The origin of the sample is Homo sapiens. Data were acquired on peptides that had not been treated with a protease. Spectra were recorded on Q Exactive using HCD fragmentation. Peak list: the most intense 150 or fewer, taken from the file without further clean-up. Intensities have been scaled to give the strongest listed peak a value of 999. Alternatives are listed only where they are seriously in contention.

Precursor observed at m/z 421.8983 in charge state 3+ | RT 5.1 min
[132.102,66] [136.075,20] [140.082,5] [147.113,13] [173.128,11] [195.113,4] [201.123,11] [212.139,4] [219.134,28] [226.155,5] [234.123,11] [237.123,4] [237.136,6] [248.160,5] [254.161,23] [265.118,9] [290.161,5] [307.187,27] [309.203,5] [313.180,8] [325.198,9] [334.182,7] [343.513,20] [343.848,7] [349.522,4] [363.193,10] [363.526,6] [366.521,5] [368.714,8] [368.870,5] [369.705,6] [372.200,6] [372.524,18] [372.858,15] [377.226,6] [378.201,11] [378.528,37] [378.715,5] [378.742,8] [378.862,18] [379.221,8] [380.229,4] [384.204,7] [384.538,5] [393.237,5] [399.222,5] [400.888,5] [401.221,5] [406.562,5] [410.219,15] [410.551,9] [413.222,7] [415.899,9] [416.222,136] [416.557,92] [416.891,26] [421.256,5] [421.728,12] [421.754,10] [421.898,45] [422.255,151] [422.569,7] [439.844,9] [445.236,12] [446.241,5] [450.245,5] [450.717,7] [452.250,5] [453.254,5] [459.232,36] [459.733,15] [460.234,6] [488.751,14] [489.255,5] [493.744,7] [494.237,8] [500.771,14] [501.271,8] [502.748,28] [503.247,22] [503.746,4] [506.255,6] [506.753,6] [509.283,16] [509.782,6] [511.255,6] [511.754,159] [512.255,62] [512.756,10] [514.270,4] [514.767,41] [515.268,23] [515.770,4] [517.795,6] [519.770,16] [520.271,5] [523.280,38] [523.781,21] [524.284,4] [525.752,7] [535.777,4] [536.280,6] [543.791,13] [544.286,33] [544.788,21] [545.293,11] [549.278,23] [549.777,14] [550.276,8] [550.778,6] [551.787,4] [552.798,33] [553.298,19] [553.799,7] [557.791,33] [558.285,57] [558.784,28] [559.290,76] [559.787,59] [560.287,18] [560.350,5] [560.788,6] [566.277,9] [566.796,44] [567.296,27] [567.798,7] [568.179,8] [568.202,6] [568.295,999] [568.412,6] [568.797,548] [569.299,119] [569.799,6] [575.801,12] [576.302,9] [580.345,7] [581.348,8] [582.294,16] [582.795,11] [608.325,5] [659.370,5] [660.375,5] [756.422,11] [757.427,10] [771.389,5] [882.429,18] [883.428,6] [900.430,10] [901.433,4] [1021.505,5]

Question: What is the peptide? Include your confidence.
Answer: KPRSQRYESL, very high, 99%

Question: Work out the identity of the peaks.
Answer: 568.295: y9^2, 568.797: y9^2 M+1, 416.222: p-NH3^3, 569.299: y9^2 M+2, 416.557: p-NH3^3 M+1, 559.290: y9-H2O^2, 132.102: y1, 559.787: y9-H2O^2 M+1, 558.285: b9-NH3^2, 421.898: p^3, 566.796: b9^2, 514.767: b8-NH3^2, 523.280: b8^2, 557.791: b9-H2O^2, 219.134: y2, 558.784: b9-NH3^2 M+1, 567.296: b9^2 M+1, 416.891: p-NH3^3 M+2, 254.161: int(PR), 515.268: b8-NH3^2 M+1, 523.781: b8^2 M+1, 136.075: imm Y, 882.429: y7, 560.287: y9-H2O^2 M+2, 519.770: y8^2, 201.123: y2-H2O, 415.899: p-H2O^3, 368.714: b6-NH3^2, 567.798: b9^2 M+2, 372.200: int(RSQ), 377.226: b6^2, 569.799: y9^2 M+3, 883.428: y7 M+1, 560.788: y9-H2O^2 M+3, 511.255: y8-NH3^2, 450.245: b7-NH3^2, 226.155: b2, 520.271: y8^2 M+1, 1021.505: y8-NH3, 515.770: b8-NH3^2 M+2, 524.284: b8^2 M+2, 514.270: b8-H2O^2

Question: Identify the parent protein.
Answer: Large ribosomal subunit protein eL29 (RPL29, P47914), residues 23 to 32.

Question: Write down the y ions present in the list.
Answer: y1, y2, y7, y8 and y9.